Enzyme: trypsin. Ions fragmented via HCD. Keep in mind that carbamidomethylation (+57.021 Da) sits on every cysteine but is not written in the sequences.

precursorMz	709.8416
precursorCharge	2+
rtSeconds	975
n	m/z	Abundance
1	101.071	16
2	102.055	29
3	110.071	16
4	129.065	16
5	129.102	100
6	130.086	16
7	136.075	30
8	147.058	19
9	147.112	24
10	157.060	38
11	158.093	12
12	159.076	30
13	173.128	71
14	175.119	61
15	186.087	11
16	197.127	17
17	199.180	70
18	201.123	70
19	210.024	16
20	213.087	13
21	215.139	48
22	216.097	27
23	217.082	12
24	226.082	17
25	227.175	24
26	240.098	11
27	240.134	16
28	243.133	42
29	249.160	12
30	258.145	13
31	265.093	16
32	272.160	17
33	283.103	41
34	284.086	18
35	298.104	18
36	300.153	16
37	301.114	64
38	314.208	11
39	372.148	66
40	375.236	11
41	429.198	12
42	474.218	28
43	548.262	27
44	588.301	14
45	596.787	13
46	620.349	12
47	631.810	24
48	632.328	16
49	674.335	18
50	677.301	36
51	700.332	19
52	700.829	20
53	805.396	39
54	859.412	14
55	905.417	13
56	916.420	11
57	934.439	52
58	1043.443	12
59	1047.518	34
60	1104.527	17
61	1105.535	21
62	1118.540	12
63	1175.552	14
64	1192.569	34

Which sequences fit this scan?
[+42.0106]-NSGALEKENQMR
Certainty: almost certain, 99%
Alternative assignments: none in contention

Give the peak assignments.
{"372.148": "b4", "301.114": "b3", "175.119": "y1", "934.439": "y7", "283.103": "b3-H2O", "805.396": "y6", "157.060": "b1", "677.301": "y5", "1047.518": "y8", "102.055": "E immonium", "216.097": "a2", "548.262": "y4", "631.810": "y11^2+", "700.829": "parent-H2O^2+", "284.086": "b3-NH3", "226.082": "b2-H2O", "101.071": "Q immonium", "129.065": "a1", "158.093": "y1-NH3", "916.420": "y7-H2O"}

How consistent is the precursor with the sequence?
A theoretical m/z of 709.8383 puts the error at +4.7 ppm.

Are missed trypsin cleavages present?
Missed after K7; count 1.

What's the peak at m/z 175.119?
The peak at m/z 175.119 comes from y1, that is, the last residue (R), charge 1+.

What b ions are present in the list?
b1, b3 and b4.